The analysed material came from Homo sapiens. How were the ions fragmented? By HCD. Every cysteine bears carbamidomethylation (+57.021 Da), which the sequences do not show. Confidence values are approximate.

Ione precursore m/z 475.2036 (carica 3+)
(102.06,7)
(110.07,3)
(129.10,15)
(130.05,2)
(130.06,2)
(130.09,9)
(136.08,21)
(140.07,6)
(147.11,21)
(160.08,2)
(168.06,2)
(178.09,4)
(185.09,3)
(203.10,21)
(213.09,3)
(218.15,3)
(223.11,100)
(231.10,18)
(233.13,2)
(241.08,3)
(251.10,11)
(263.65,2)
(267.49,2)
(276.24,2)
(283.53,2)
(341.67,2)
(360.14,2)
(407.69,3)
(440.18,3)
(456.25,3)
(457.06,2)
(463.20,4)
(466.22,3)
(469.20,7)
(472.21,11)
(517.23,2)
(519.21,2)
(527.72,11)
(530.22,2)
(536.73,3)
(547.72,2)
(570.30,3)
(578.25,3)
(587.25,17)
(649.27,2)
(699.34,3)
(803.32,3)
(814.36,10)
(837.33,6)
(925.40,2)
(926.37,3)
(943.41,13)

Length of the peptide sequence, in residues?
Length: 12 residues.

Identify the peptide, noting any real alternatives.
SYTEEDENHTAK (high)

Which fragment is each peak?
immonium E: 102.06
immonium H: 110.07
y1-H2O+: 129.10
y1-NH3+: 130.09
immonium Y: 136.08
y1+: 147.11
int(TE-CO): 203.10
int(TE-H2O): 213.09
y2+: 218.15
a2+: 223.11
int(TE): 231.10
b2+: 251.10
y7++: 407.69
y4+: 456.25
y8-H2O++: 463.20
p-H2O+++: 469.20
y8++: 472.21
y9-H2O++: 527.72
y9++: 536.73
y5+: 570.30
y10-H2O++: 578.25
y10++: 587.25
y6+: 699.34
y7+: 814.36
y8-H2O+: 925.40
y8-NH3+: 926.37
y8+: 943.41

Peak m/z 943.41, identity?
What appears at m/z 943.41 is y8+, namely the last 8 residues (EDENHTAK), charge 1+.